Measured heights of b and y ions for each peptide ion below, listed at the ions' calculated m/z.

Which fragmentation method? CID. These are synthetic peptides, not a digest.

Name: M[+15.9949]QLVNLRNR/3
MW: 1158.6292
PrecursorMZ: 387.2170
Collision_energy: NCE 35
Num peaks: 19
145.085 1 y2²⁺
175.119 19 y1
223.135 11 y3²⁺
276.101 100 b2
289.162 18 y2
336.699 164 y5²⁺
386.233 3 y6²⁺
389.185 1 b3
436.245 2 b7²⁺
442.775 999 y7²⁺
488.254 8 b4
493.266 5 b8²⁺
506.804 127 y8²⁺
558.347 4 y4
602.297 3 b5
672.390 2 y5
715.381 1 b6
771.458 1 y6
884.542 1 y7

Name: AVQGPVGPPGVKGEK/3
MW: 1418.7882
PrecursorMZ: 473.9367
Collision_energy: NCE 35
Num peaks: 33
138.581 1 y2²⁺
147.113 3 y1
167.092 1 y3²⁺
171.113 165 b2
231.140 4 y4²⁺
276.155 4 y2
280.674 3 y5²⁺
299.171 161 b3
309.184 2 y6²⁺
333.177 4 y3
356.193 85 b4
406.237 47 y8²⁺
434.748 100 y9²⁺
484.282 9 y10²⁺
544.317 4 b12²⁺
552.314 31 b6
560.340 9 y5
561.319 723 y12²⁺
572.827 6 b13²⁺
609.336 27 b7
617.362 196 y6
625.349 999 y13²⁺
637.349 22 b14²⁺
674.883 5 y14²⁺
706.388 4 b8
714.414 5 y7
803.441 1 b9
811.467 4 y8
860.462 1 b10
868.489 5 y9
959.531 1 b11
967.557 1 y10
1121.631 1 y12

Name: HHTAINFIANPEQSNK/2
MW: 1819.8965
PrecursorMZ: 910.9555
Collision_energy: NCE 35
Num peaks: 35
275.125 243 b2
348.188 55 y3
376.173 36 b3
447.210 42 b4
476.246 135 y4
503.267 13 b9²⁺
560.288 130 b10²⁺
560.294 130 b5
574.291 27 y10²⁺
605.289 35 y5
631.312 22 y11²⁺
673.336 26 b12²⁺
674.337 98 b6
687.854 30 y12²⁺
702.342 752 y6
723.373 33 y13²⁺
737.365 50 b13²⁺
773.897 26 y14²⁺
780.881 29 b14²⁺
816.385 357 y7
821.405 212 b7
842.426 999 y15²⁺
887.422 550 y8
934.489 311 b8
1000.506 248 y9
1005.526 336 b9
1119.569 612 b10
1147.574 126 y10
1216.622 11 b11
1261.617 430 y11
1345.665 134 b12
1374.701 139 y12
1445.738 322 y13
1473.723 149 b13
1546.786 775 y14

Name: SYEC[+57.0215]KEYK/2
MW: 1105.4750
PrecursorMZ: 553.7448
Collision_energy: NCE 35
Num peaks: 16
251.103 212 b2
284.160 14 y4²⁺
310.176 752 y2
364.176 31 y5²⁺
380.145 82 b3
399.160 21 b6²⁺
428.697 170 y6²⁺
439.219 165 y3
510.229 405 y7²⁺
567.314 120 y4
668.271 142 b5
727.344 472 y5
797.313 999 b6
856.387 767 y6
960.377 268 b7
1019.450 3 y7

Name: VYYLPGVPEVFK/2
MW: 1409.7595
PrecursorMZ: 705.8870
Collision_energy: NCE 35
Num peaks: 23
263.139 63 b2
294.181 9 y2
388.221 2 y7²⁺
393.250 6 y3
426.202 316 b3
436.747 43 y8²⁺
493.289 7 y9²⁺
539.286 382 b4
619.345 113 y5
636.339 25 b5
656.353 27 y11²⁺
693.361 23 b6
718.413 10 y6
775.435 38 y7
792.429 93 b7
872.488 999 y8
889.482 8 b8
985.572 103 y9
1018.524 3 b9
1117.593 15 b10
1148.635 111 y10
1264.661 18 b11
1311.698 1 y11